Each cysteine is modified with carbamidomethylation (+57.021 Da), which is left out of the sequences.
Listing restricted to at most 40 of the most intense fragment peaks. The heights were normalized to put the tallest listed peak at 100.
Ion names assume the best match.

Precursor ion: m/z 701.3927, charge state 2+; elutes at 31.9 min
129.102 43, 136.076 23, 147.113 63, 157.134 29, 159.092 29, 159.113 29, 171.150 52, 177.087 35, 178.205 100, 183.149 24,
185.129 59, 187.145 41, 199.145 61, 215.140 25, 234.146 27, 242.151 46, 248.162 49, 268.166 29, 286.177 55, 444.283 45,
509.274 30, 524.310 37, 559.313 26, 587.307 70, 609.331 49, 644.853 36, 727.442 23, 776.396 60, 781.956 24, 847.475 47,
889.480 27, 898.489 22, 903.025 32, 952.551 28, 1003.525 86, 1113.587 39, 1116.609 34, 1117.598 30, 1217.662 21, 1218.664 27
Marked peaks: 147.113 is y1+, 248.162 is y2+, 524.310 is y4+, 776.396 is y6+, 889.480 is y7+, 1003.525 is y8+, 1116.609 is y9+, 1217.662 is y10+, 609.331 is y10++, 644.853 is y11++, 185.129 is b2+, 286.177 is b3+, 129.102 is y1-H2O+, 268.166 is b3-H2O+, 157.134 is a2+, 187.145 is internal TL-CO, 215.140 is internal TL, 136.076 is imm(Y), 1218.664 is y10+ M+1
Ranked matches:
#1 LATLNIHDYLTK: high
Chemical formula: C64H104N16O19
Matched intensity: 49%
Bond coverage: 9 of 11
Source protein: Anaphase-promoting complex subunit 1 (ANAPC1, Q9H1A4)
Protein positions: 1188-1199
Neutral mass: 1400.771 Da
Residues whose order the peaks leave open: H7-D8, Y9-L10

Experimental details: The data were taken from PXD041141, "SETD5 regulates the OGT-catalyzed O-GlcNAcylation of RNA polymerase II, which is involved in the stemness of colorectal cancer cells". The specimen is from Homo sapiens. The sample: material: cells; genotype: overexpression of Flag-tagged SETD5 and OGT; treatment: Thiamet-G (OGA inhibitor); extract: anti-FLAG immunoprecipitation, SETD5 gel band in-gel tryptic digest. Digest: trypsin. Note that the data were acquired on Orbitrap Fusion Lumos with HCD fragmentation.